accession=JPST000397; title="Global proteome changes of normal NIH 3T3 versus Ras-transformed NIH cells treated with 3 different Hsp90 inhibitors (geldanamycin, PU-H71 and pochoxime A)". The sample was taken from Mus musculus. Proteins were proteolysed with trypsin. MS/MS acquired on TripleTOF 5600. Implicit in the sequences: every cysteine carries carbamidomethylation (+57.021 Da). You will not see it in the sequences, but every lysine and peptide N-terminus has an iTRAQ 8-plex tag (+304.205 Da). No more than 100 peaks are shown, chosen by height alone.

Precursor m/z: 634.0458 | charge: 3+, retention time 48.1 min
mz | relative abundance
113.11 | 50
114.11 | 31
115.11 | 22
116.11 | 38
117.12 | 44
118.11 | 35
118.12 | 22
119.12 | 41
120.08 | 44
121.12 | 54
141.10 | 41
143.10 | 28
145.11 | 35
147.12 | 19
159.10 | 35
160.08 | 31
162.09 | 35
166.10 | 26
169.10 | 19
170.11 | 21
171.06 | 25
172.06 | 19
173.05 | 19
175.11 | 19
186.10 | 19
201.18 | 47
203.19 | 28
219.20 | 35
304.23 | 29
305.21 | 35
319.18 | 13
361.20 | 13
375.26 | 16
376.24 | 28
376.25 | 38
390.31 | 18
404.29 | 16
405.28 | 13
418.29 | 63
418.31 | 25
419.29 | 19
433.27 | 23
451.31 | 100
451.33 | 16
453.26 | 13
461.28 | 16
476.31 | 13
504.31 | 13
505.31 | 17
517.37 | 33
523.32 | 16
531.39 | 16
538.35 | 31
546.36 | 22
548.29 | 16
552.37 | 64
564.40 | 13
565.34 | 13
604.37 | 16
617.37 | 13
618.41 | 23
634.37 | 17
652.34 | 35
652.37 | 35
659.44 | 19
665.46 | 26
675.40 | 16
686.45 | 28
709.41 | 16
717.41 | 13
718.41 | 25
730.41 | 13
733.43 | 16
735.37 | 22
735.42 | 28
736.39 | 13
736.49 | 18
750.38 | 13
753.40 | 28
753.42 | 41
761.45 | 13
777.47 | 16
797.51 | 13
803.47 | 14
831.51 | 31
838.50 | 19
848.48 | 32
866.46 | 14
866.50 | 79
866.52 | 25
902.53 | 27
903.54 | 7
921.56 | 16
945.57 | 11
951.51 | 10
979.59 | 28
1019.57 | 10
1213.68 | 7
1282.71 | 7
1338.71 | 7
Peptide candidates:
* AFETLLGQALTK - very strong, 99%
Modifications: only the fixed ones; Chemical formula: C73[13C]14H146N20[15N]2O24; Mass error: -7.1 ppm; Intensity explained: 35%; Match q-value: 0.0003; Neutral mass: 1899.116 Da; Stretches of unproven order: G7-Q8
Annotated peaks: 113.11 reporter ion; 114.11 reporter ion; 115.11 reporter ion; 116.11 reporter ion; 117.12 reporter ion; 118.11 reporter ion; 118.12 reporter ion; 119.12 reporter ion; 121.12 reporter ion; 376.25 b1; 451.31 y1; 461.28 y6(2+); 505.31 b2-18; 523.32 b2; 552.37 y2; 652.37 b3; 665.46 y3; 736.49 y4; 753.40 b4; 838.50 a5; 848.48 b5-18; 866.50 b5; 921.56 y6; 979.59 b6